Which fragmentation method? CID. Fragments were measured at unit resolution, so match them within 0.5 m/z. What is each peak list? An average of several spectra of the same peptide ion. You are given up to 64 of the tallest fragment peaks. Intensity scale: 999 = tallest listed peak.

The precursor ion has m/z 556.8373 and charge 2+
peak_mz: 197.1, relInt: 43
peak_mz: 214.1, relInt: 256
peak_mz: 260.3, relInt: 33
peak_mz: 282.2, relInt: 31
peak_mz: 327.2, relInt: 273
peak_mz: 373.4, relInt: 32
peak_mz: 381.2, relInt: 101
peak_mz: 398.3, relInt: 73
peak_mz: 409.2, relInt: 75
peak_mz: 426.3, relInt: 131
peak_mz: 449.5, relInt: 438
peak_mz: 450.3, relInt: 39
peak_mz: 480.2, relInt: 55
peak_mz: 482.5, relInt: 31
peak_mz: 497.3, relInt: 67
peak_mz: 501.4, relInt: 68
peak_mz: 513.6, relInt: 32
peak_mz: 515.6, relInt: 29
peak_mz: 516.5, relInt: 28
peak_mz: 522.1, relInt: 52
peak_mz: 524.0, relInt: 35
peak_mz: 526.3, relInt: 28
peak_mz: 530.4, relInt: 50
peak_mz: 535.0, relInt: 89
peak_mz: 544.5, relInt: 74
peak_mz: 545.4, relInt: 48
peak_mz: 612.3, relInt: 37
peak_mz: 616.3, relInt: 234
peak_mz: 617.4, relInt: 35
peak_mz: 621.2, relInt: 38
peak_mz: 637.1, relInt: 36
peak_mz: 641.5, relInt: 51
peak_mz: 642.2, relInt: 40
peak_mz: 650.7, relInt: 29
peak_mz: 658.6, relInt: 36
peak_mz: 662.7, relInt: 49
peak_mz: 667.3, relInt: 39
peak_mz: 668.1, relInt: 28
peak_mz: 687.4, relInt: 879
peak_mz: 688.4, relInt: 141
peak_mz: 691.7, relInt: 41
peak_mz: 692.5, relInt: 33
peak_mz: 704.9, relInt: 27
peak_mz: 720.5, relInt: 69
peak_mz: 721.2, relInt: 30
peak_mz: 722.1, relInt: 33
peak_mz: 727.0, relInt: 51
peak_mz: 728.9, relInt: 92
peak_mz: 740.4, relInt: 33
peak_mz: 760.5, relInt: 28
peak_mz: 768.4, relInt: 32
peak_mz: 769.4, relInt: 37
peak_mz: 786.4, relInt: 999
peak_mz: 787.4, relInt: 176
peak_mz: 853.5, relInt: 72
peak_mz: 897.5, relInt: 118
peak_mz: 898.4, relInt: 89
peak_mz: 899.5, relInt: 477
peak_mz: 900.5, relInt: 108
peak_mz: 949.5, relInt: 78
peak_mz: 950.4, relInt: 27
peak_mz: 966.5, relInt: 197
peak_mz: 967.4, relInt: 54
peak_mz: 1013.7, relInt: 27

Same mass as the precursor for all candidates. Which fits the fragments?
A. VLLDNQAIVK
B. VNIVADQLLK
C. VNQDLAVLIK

B, VNIVADQLLK. Matched b and y ions per candidate: 5 for A, 17 for B and 10 for C.

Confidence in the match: almost certain, 99%
Peak labels: 786.4: y7, 687.4: y6, 899.5: y8, 327.2: b3, 214.1: b2, 616.3: y5, 966.5: b9, 787.4: y7 isotope, 688.4: y6 isotope, 426.3: b4, 900.5: y8 isotope, 949.5: b9-17, 409.2: b4-17, 398.3: a4, 853.5: b8, 501.4: y4, 497.3: b5, 480.2: b5-17, 967.4: b9 isotope, 197.1: b2-17, 612.3: b6, 769.4: y7-17, 617.4: y5 isotope, 260.3: y2, 740.4: b7, 768.4: y7-18, 373.4: y3, 950.4: b9-17 isotope